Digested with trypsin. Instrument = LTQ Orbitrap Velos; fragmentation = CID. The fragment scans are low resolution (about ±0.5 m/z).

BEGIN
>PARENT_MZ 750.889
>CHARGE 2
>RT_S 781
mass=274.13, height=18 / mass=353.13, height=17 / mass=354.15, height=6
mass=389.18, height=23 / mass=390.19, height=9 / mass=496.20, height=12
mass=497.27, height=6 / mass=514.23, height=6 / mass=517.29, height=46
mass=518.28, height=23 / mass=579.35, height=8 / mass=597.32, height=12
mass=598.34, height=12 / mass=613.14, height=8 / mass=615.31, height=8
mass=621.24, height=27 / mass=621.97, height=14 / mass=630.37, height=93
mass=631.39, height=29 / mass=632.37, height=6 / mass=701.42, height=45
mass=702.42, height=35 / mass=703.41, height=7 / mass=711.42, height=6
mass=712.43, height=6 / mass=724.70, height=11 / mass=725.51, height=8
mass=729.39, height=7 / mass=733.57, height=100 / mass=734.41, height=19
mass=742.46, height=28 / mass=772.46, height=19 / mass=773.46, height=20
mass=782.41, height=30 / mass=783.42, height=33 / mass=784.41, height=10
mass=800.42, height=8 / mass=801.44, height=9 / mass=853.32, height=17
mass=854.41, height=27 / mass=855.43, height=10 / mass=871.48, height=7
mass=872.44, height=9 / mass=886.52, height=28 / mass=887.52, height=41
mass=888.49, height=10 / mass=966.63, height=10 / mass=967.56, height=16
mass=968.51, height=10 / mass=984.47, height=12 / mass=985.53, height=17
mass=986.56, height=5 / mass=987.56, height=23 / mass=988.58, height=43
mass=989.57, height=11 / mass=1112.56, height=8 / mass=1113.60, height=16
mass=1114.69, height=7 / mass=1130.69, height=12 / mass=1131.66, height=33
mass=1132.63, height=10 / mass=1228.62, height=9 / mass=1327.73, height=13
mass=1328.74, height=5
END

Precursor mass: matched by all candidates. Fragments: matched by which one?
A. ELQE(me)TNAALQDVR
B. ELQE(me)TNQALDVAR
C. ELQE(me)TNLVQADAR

Select A (ELQE(me)TNAALQDVR).

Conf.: fairly confident, 90%
Labelled peaks: 274.13 = y2 | 389.18 = y3 | 517.29 = y4 | 630.37 = y5 | 701.42 = y6 | 772.46 = y7 | 886.52 = y8 | 987.56 = y9 | 1130.69 = y10 | 514.23 = b4 | 615.31 = b5 | 729.39 = b6 | 800.42 = b7 | 871.48 = b8 | 984.47 = b9 | 1112.56 = b10 | 1113.60 = y10-NH3 | 353.13 = b3-H2O | 496.20 = b4-H2O | 597.32 = b5-H2O | 711.42 = b6-H2O | 712.43 = b6-NH3 | 782.41 = b7-H2O | 783.42 = b7-NH3 | 853.32 = b8-H2O | 854.41 = b8-NH3 | 967.56 = b9-NH3 | 631.39 = y5 13C | 784.41 = b7-NH3 13C | 855.43 = b8-NH3 13C | 968.51 = b9-NH3 13C | 1114.69 = y10-NH3 13C